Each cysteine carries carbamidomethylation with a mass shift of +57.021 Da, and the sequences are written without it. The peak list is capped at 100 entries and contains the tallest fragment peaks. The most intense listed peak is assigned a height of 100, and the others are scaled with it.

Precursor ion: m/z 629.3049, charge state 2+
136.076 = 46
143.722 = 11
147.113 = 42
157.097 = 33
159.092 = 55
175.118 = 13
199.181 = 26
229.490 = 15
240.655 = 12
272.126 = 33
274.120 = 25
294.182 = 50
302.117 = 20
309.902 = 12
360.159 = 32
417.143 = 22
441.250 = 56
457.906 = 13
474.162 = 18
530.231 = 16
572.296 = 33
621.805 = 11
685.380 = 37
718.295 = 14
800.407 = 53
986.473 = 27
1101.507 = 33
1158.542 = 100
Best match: VGDWDLMFFK (0.99)
Modified residues: none
Error: +4.2 ppm
Share of listed intensity explained: 78%
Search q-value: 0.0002
Observed mass: 1256.595 Da
Stretches of unproven order: none
Assigned peaks: y1 = 147.113; b2 = 157.097; imm. W = 159.092; b3 = 272.126; int(DW-CO) = 274.120; y2 = 294.182; int(DW) = 302.117; int(DLM) = 360.159; int(DWD) = 417.143; y3 = 441.250; int(GDWD) = 474.162; y4 = 572.296; y5 = 685.380; y6 = 800.407; y7 = 986.473; y8 = 1101.507; y9 = 1158.542

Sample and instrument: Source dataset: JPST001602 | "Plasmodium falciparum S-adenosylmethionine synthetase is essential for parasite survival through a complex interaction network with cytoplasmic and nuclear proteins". Recorded for this sample: organism: Plasmodium falciparum; strain: NF54; extract: streptavidin pull-down of biotinylated proteins; method: nanoLC-MS/MS Orbitrap Exploris 480 DDA positive mode. Protein digestion was performed with trypsin. The peptide ions were fragmented by HCD.